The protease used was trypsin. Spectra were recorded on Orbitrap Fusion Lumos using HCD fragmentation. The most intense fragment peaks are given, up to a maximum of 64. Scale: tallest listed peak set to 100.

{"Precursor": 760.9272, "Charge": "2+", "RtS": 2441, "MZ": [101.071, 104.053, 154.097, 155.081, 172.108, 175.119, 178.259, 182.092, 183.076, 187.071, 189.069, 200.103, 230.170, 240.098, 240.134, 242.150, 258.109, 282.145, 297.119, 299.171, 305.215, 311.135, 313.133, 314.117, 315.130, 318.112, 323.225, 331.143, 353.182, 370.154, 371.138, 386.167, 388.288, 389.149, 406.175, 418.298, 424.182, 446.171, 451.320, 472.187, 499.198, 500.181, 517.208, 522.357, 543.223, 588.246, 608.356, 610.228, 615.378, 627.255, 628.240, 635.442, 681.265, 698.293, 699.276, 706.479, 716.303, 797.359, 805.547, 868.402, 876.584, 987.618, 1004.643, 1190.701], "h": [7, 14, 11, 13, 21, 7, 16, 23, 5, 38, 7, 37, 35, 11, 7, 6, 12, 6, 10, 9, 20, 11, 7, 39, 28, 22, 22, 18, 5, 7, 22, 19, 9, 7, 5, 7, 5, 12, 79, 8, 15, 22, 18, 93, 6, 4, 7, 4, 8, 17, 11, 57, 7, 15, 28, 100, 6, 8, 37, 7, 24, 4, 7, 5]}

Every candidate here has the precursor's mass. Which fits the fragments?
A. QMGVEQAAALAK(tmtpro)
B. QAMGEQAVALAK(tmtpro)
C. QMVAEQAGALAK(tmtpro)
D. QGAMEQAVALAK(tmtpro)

QAMGEQAVALAK(tmtpro), labeled B. Matched b and y ions by option: 4 for A, 12 for B, 4 for C and 9 for D.

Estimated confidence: 99%
Fragment matches: a1 101.07, Imm-M 104.05, a2 172.11, b2-H2O 182.09, b2-NH3 183.08, GE internal 187.07, MG internal 189.07, b2 200.10, EQ-H2O internal 240.10, AVA internal 242.15, EQ internal 258.11, GEQ-H2O internal 297.12, QAV internal 299.17, tag ion 305.22, b3-H2O 313.13, b3-NH3 314.12, GEQ internal 315.13, MGE internal 318.11, b3 331.14, b4-H2O 370.15, b4-NH3 371.14, GEQA internal 386.17, AMGE internal 389.15, MGEQ internal 446.17, y1 451.32, b5-H2O 499.20, b5-NH3 500.18, b5 517.21, y2 522.36, b6-H2O 627.26, b6-NH3 628.24, y3 635.44, b7-H2O 698.29, b7-NH3 699.28, y4 706.48, b7 716.30, b8-H2O 797.36, y5 805.55, b9-H2O 868.40, y6 876.58, y7-NH3 987.62, y7 1004.64, y9 1190.70